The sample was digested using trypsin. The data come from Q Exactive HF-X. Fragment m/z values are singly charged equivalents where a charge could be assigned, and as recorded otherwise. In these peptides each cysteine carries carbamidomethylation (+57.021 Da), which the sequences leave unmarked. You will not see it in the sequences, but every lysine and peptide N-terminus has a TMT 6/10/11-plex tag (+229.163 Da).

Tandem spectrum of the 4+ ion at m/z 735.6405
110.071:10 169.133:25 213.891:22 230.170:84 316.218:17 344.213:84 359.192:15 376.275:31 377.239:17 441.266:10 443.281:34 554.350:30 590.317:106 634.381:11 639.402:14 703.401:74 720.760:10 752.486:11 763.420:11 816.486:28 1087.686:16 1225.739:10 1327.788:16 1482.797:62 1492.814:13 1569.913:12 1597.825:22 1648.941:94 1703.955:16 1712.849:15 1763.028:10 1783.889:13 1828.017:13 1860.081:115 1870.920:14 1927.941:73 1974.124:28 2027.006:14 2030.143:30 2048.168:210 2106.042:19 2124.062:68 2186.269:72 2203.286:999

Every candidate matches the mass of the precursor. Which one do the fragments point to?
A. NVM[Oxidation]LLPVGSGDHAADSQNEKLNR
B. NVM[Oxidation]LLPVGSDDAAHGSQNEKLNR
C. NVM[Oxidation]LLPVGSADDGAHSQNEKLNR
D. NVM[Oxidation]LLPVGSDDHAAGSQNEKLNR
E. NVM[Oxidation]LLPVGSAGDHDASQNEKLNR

C
Counting the matched b and y ions gives 10 for A, 11 for B, 13 for C, 10 for D and 11 for E.

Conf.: very strong, 99%
Identified fragments:
110.07,imm(H)
230.17,intact tag
316.22,a1
344.21,b1
443.28,b2
590.32,b3
639.40,b4-CH4SO
703.40,b4
752.49,b5-CH4SO
816.49,b5
1482.80,y11
1597.83,y12
1712.85,y13
1783.89,y14
1870.92,y15
1927.94,y16
2027.01,y17
2106.04,y18-H2O
2124.06,y18